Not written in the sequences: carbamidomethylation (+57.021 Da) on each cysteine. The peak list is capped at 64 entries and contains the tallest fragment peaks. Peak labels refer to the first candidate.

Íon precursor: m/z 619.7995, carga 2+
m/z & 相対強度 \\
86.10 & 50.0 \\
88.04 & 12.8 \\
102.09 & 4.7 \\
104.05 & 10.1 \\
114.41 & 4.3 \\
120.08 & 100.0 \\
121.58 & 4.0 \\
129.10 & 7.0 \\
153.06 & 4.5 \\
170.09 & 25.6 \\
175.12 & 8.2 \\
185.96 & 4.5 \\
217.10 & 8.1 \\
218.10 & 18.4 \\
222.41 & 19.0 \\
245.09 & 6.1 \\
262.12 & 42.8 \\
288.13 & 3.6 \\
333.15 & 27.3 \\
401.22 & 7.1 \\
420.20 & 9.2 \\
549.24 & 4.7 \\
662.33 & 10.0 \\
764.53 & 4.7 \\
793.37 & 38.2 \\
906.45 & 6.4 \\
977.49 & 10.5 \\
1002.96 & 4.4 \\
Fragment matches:
imm L/I 86.10
imm M 104.05
imm F 120.08
y1 175.12
b2-NH3 245.09
b2 262.12
b3 333.15
y3 420.20
y4 549.24
y5 662.33
y6 793.37
y7 906.45
y8 977.49
Matches:
1. FNALMLENMR 90%
Mods: none; Elemental formula: C53H87N15O15S2; Monoisotopic mass: 1237.5947 Da; Backbone bonds with an ion: 7 of 9; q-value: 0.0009; Taxon: Sordaria macrospora; Neutral mass: 1237.584 Da; Order not shown by the fragments: F1-N2, N8-M9

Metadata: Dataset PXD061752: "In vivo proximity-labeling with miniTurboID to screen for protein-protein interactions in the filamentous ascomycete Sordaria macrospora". In terms of species, the sample is from Sordaria macrospora. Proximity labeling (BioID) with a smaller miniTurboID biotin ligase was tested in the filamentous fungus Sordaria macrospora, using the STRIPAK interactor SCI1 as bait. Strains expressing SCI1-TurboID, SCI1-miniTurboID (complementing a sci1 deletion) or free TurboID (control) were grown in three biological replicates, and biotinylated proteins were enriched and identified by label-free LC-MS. Conditions of this sample: material: mycelium, biotin affinity-enriched proteins; medium: Biomalt maize medium. The peptides result from digestion with trypsin. The mass spectrometer was Q Exactive HF. Processing: isotope clusters collapsed and converted to charge 1; other peaks left as measured.